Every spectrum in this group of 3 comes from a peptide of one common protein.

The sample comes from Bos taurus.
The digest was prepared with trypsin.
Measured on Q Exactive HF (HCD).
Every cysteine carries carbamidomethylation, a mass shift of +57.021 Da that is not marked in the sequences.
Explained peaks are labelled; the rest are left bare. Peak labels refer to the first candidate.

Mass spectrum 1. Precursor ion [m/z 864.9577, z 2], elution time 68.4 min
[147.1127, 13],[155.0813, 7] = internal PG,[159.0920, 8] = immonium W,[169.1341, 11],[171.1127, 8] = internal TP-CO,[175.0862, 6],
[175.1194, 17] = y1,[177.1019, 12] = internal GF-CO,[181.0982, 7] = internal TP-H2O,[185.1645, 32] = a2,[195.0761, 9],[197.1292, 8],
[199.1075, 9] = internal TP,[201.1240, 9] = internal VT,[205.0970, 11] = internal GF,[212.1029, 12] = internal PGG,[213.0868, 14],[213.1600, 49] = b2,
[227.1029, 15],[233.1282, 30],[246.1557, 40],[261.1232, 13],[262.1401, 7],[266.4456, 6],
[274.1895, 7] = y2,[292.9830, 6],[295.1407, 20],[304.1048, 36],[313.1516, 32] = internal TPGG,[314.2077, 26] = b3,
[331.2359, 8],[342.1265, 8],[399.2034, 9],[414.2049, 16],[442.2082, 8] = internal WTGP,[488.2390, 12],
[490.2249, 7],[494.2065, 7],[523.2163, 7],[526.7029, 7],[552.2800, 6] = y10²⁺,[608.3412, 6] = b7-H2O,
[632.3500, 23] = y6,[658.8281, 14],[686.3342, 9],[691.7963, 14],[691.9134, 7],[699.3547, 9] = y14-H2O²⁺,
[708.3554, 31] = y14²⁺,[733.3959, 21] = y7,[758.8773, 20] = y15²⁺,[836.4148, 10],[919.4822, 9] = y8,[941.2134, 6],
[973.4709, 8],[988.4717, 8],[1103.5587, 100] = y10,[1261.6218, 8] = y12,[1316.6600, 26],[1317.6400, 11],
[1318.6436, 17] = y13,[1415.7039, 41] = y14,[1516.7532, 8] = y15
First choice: LVTPGGTPSWTGPGFVR
Match confidence: 99%

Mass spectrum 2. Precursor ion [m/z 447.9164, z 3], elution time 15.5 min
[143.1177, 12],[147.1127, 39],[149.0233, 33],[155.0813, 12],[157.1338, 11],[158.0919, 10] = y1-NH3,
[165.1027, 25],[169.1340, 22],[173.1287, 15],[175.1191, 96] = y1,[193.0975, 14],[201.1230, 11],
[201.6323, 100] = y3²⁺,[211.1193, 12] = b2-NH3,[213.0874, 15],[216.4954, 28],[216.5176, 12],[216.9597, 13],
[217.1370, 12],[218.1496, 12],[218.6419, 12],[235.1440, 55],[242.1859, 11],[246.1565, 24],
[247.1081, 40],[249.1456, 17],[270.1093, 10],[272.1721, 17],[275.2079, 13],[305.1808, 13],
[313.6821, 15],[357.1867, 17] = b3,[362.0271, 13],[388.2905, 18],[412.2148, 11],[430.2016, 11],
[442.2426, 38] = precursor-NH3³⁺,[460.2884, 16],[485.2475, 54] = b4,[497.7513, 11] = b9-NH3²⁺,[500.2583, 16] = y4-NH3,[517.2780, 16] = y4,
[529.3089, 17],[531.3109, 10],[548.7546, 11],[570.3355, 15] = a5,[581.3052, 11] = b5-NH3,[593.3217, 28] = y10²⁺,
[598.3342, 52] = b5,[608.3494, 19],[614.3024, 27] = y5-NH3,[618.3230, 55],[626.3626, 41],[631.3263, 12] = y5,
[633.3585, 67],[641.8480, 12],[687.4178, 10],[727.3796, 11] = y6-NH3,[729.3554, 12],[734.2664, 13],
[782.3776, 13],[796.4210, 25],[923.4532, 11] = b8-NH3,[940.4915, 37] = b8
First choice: RAEQLLNDARR
Match confidence: 99%

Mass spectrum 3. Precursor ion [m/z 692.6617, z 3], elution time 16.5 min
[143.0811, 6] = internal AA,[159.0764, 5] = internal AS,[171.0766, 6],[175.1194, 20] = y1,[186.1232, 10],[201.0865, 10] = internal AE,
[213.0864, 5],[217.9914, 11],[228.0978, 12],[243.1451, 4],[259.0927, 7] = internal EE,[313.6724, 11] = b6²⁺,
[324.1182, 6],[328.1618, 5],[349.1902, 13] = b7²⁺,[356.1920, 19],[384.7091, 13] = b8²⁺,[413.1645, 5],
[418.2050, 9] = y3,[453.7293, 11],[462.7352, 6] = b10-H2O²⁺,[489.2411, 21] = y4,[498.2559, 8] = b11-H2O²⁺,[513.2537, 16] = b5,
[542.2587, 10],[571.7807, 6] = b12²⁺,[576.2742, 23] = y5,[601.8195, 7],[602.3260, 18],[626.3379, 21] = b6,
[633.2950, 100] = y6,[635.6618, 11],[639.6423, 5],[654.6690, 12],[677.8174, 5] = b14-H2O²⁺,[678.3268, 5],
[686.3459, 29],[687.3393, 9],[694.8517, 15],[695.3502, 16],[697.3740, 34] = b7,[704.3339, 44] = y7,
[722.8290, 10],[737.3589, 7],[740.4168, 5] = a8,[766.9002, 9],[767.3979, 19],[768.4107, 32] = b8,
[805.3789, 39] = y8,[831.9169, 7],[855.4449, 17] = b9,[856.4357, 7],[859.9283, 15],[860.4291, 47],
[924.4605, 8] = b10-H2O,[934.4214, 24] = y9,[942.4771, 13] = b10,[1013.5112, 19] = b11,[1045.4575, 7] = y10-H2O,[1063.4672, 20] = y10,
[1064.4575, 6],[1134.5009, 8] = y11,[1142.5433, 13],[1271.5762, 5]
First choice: RAGNNLAASSAEETAGSAQDR
Match confidence: 99%

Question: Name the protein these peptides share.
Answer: Laminin subunit beta-2 (LAMB2, E1BDK6).